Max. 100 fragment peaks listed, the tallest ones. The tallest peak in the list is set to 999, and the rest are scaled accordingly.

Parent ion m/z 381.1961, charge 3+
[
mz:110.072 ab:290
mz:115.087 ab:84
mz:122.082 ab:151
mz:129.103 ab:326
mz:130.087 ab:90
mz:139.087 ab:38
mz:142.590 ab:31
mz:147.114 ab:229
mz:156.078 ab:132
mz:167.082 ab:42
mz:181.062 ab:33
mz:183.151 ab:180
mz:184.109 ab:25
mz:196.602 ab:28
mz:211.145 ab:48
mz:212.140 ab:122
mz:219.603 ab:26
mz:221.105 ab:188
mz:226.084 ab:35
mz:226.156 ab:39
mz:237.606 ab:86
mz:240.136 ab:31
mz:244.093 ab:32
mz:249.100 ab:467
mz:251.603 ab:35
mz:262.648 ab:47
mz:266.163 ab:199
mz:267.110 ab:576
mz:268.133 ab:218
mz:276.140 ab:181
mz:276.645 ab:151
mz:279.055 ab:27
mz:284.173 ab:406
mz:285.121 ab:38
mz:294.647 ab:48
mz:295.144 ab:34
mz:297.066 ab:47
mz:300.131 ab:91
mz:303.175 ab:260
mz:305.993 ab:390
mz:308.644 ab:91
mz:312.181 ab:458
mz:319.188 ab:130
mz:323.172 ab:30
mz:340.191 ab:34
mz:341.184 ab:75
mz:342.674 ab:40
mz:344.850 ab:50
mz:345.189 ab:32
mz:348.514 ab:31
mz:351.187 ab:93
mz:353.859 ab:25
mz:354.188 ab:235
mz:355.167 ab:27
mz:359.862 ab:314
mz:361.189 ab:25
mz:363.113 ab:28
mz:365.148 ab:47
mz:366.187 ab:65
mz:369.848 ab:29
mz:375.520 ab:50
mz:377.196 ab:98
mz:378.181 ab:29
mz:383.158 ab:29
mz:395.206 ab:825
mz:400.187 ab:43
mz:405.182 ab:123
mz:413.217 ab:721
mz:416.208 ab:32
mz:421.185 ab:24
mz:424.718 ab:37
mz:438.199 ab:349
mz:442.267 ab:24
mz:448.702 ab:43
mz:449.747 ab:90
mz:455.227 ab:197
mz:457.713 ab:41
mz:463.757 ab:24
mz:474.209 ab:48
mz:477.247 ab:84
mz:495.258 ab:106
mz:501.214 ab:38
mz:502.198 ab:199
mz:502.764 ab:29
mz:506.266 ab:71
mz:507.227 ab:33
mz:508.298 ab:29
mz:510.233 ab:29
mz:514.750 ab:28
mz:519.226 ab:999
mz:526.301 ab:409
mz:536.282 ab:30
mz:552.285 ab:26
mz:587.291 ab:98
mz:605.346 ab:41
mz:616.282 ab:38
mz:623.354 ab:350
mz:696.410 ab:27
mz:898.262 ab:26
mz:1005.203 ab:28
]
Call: M(ox)KENPLEHK 99%
Elemental formula: C48H80N14O16S; Monoisotopic mass: 1140.5597 Da; Error: +5.9 ppm; Share of listed intensity explained: 67%; Cleavages seen: 7 of 8; Organism: Homo sapiens; Order not shown by the fragments: M1-K2
Marked peaks: immonium H 110.072 | y1-H2O 129.103 | y1-NH3 130.087 | y2^2 142.590 | y1 147.114 | int(PL-CO) 183.151 | int(PL) 211.145 | b2-CH4SO 212.140 | int(EN-H2O) 226.084 | int(EN) 244.093 | int(EH-H2O) 249.100 | b4-NH3^2 251.603 | y2-H2O 266.163 | int(EH) 267.110 | b2 276.140 | y2 284.173 | b5-NH3^2 300.131 | y5-H2O^2 303.175 | b5^2 308.644 | y5^2 312.181 | int(PLE) 340.191 | b3-CH4SO 341.184 | precursor-CH4SO^3 359.862 | precursor-NH3^3 375.520 | y3-H2O 395.206 | b3 405.182 | y3 413.217 | y7-H2O^2 424.718 | b4-CH4SO 455.227 | int(PLEH) 477.247 | b4-H2O 501.214 | b4-NH3 502.198 | b4 519.226 | y4 526.301 | y5-H2O 605.346 | b5 616.282 | y5 623.354

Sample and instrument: Source organism: Homo sapiens. Cleavage enzyme: trypsin. Fragmentation used: HCD.